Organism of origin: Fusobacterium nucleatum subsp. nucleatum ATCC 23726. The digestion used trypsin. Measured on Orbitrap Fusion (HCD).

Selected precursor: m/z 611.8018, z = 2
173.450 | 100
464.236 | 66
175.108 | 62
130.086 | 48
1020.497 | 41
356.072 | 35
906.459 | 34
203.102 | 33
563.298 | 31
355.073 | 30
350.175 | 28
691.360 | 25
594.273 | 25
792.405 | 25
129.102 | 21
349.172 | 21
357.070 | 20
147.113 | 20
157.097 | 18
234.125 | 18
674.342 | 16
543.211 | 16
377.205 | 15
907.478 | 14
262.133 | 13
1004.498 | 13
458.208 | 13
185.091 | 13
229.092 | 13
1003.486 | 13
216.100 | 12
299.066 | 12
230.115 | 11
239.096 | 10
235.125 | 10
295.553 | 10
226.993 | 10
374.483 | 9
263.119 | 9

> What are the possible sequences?
TTNNTQVSTEK
Certainty: 99%
Other candidates: none

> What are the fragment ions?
{"129.10": "y(1)-H2O+", "130.09": "y(1)-NH3+", "147.11": "y(1)+", "175.11": "a(2)+", "185.09": "b(2)-H2O+", "203.10": "b(2)+", "216.10": "internal TN", "229.09": "internal NN", "230.12": "internal TQ", "377.21": "y(3)+", "464.24": "y(4)+", "563.30": "y(5)+", "674.34": "y(6)-NH3+", "691.36": "y(6)+", "792.41": "y(7)+", "906.46": "y(8)+", "1003.49": "y(9)-NH3+", "1004.50": "y(9)-NH3+ isotope", "1020.50": "y(9)+"}

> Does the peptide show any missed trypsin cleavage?
No missed cleavages.

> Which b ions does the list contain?
b2.

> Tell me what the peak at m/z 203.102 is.
At m/z 203.102: b(2)+, corresponding to the first 2 residues (TT), charge 1+.

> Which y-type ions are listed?
y1, y3, y4, y5, y6, y7, y8 and y9.